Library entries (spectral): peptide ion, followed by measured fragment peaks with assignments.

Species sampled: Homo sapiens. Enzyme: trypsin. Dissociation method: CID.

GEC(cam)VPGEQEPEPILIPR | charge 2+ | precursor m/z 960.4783
256.091   0.09,
272.173   0.39 y(2)+,
329.092   0.12 b(3)-H2O+,
347.101   0.34 b(3)+,
355.162   0.15 QEP internal,
385.255   0.12 y(3)+,
412.182   0.13 PGEQ internal,
418.167   0.07,
446.171   0.43 b(4)+,
640.287   0.10,
708.471   0.08 y(6)+,
708.484   0.10,
729.388   0.12 y(13)-NH3++,
730.271   0.08,
737.477   0.12,
737.898   1.00 y(13)++,
737.930   0.13,
737.951   0.07,
738.381   0.07,
738.417   0.11,
787.432   0.19 y(14)++,
837.523   0.10 y(7)+,
858.448   0.09 y(15)-H2O++,
872.093   0.07,
934.580   0.07 y(8)+,
935.567   0.07,
935.587   0.08 y(8)+ 13C,
951.477   0.15 parent-H2O++,
986.380   0.11,
986.391   0.10 b(9)+,
1191.674   0.15 y(10)+,
1212.484   0.12 b(11)+,
1423.629   0.11,
1474.790   0.35 y(13)+,
1474.813   0.15,
1536.722   0.08,
1538.744   0.07,
1649.782   0.14,
1649.807   0.17,
1649.825   0.09
Estimated probability: 0.99